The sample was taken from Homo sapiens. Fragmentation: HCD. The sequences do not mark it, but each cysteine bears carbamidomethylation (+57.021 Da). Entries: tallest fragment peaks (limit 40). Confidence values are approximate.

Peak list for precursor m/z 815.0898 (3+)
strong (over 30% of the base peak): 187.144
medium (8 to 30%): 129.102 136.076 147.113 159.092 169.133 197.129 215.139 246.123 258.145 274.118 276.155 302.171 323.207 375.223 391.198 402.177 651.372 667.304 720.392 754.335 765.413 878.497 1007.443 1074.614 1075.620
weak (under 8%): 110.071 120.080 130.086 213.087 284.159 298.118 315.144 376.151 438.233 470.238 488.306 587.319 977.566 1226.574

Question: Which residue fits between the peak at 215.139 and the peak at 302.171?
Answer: Between the peaks lies a gap of 87.032, matching serine (S), for which the residue mass is 87.032.

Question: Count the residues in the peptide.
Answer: It contains 22 residues.

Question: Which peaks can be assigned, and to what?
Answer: 129.102 -> y(1)-H2O; 130.086 -> y(1)-NH3; 136.076 -> Imm-Y; 147.113 -> y(1); 159.092 -> Imm-W; 187.144 -> a(2); 197.129 -> b(2)-H2O; 215.139 -> b(2); 246.123 -> int. SW-CO; 258.145 -> y(2)-H2O; 274.118 -> int. SW; 276.155 -> y(2); 284.159 -> b(3)-H2O; 302.171 -> b(3); 315.144 -> int. WQ; 323.207 -> int. PPK; 375.223 -> y(3); 391.198 -> int. INY; 402.177 -> int. SWQ; 438.233 -> int. PPKD; 470.238 -> b(4)-H2O; 488.306 -> y(4); 587.319 -> int. PVINY; 651.372 -> y(5); 765.413 -> y(6); 878.497 -> y(7); 977.566 -> y(8); 1074.614 -> y(9); 1075.620 -> y(9) iso1

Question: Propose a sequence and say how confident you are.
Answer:
1. TISWQPPKDDGGSPVINYIVEK: 99%

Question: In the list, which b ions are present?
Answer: b2 and b3.